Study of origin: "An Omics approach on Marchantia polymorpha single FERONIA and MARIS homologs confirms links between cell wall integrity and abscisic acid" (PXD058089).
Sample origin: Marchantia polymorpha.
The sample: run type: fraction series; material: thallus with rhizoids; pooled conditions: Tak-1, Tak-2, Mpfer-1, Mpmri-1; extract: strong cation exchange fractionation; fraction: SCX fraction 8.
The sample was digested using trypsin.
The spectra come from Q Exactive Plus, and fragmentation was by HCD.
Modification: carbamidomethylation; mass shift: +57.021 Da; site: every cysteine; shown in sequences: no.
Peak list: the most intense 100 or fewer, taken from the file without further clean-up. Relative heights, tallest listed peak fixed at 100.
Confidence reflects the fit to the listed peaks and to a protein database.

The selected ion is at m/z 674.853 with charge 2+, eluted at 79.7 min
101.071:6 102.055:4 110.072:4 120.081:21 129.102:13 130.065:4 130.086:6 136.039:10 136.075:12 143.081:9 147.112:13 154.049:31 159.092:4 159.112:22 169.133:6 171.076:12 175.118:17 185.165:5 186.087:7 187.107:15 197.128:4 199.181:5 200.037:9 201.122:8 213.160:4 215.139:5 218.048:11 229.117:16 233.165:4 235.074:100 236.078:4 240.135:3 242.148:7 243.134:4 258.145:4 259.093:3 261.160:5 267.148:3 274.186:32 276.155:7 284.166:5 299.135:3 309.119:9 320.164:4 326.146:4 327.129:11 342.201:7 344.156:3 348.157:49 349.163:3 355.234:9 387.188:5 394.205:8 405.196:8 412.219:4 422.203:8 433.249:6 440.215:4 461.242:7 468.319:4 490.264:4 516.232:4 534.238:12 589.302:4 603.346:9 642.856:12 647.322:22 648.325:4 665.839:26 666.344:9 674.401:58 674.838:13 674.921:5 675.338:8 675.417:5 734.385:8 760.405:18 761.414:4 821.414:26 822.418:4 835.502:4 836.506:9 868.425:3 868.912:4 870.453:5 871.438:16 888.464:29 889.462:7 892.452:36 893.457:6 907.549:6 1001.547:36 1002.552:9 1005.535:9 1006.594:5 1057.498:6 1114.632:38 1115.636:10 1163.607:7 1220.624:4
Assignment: SM[Oxidation]IIQILEEEK (confident, 99%)
Modifications: oxidation on M2; Theoretical neutral mass: 1347.6956 Da; Intensity explained: 45%; Bond coverage: 9 of 10; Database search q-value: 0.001
Peak labels: 235.074 -> b2 | 348.157 -> b3 | 1114.632 -> y9 | 1001.547 -> y8 | 888.464 -> y7 | 647.322 -> y5 | 760.405 -> y6 | 871.438 -> y7-NH3 | 129.102 -> y1-H2O | 147.112 -> y1 | 171.076 -> b2-CH4SO | 534.238 -> y4 | 642.856 -> precursor-CH4SO^2 | 1115.636 -> y9 iso1 | 1002.552 -> y8 iso1 | 355.234 -> int(IIQ) | 405.196 -> y3 | 461.242 -> b4 | 242.148 -> int(IQ) | 889.462 -> y7 iso1 | 276.155 -> y2 | 101.071 -> Q immonium | 433.249 -> a4 | 130.086 -> y1-NH3 | 870.453 -> y7-H2O | 387.188 -> y3-H2O | 215.139 -> int(LE-CO) | 102.055 -> E immonium | 648.325 -> y5 iso1 | 468.319 -> int(IIQI) | 589.302 -> b5 | 236.078 -> b2 iso1 | 320.164 -> a3 | 761.414 -> y6 iso1 | 258.145 -> y2-H2O | 516.232 -> y4-H2O | 243.134 -> int(LE) | 259.093 -> int(EE) | 349.163 -> b3 iso1